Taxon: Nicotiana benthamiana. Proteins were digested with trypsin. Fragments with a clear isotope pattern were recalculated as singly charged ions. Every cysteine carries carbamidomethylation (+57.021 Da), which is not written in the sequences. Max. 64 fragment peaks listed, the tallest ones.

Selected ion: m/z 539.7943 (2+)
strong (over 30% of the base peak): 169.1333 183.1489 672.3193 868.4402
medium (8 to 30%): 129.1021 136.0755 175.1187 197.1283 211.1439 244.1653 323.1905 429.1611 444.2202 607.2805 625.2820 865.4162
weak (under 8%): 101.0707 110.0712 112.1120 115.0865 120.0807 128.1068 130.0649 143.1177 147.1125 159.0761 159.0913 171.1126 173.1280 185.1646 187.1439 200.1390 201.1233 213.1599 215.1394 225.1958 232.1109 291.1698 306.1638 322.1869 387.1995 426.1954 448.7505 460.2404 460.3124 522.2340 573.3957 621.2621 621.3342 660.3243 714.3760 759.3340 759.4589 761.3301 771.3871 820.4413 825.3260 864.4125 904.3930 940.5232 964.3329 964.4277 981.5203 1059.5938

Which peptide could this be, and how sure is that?
PLPVPDSEPK (high, 99%)

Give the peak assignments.
| m/z | ion |
|---|---|
| 129.1021 | y1-H2O+ |
| 147.1125 | y1+ |
| 169.1333 | internal PV-CO |
| 183.1489 | a2+ |
| 197.1283 | internal PV |
| 211.1439 | b2+ |
| 244.1653 | y2+ |
| 429.1611 | internal PDSE |
| 460.2404 | y4+ |
| 625.2820 | internal PVPDSE |
| 672.3193 | y6+ |
| 771.3871 | y7+ |
| 868.4402 | y8+ |
| 981.5203 | y9+ |

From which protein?
U4/U6 small nuclear ribonucleoprotein Prp31 isoform X2 (LOC104233749, A0A1U7X737, Nicotiana sylvestris), residues 342 to 351; the same sequence is also encoded elsewhere (other genes: 2).